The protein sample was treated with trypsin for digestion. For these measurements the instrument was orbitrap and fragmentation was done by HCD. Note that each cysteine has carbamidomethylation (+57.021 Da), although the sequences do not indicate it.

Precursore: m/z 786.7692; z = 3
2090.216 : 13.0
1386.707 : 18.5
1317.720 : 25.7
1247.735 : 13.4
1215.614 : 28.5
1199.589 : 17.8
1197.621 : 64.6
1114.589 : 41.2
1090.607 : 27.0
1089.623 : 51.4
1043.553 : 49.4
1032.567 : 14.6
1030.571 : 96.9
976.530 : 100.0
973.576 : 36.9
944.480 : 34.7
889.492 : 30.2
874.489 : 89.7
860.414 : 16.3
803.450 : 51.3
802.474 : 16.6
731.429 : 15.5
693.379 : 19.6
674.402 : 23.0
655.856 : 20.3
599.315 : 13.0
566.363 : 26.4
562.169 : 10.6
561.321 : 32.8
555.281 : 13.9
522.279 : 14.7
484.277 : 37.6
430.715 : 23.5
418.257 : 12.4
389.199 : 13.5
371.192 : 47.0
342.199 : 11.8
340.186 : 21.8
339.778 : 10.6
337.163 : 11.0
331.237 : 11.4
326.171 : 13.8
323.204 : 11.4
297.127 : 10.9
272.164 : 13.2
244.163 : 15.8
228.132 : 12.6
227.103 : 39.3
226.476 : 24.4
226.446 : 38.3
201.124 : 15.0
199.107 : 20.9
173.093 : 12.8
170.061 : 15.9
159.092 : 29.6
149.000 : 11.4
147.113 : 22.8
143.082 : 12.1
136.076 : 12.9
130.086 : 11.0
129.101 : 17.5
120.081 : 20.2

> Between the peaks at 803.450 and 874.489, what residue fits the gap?
The step is 71.039; alanine (A) has residue mass 71.037 and matches it.

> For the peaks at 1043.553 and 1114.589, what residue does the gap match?
The peaks are 71.036 apart, matching alanine (A) with residue mass 71.037.

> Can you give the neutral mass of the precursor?
2357.286 Da. Working: subtract the proton mass 1.00728 from the m/z, then multiply by 3.

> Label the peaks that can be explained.
y1: 147.113
y3: 331.237
y5: 561.321
y6: 674.402
y7: 803.450
y8: 874.489
y10: 1030.571
b9: 944.480
b10: 1043.553
b10++: 522.279
b11: 1114.589
b12: 1215.614
b14++: 693.379
y1-H2O: 129.101
y1-NH3: 130.086
y5-H2O++: 272.164
b12-H2O: 1197.621
b12-H2O++: 599.315
b13-H2O++: 655.856
internal-GVA: 228.132

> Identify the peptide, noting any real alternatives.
{"(-17.03)-QLLPAEHTAVATIGVAELTEAIK": "confident, 99%"}
Probably co-isolated: AALDLISSAIEATGLK (2+, m/z 786.94): b2 143.082, b4 371.192, b5 484.277, y7 731.429, y10 976.530, y13 1317.720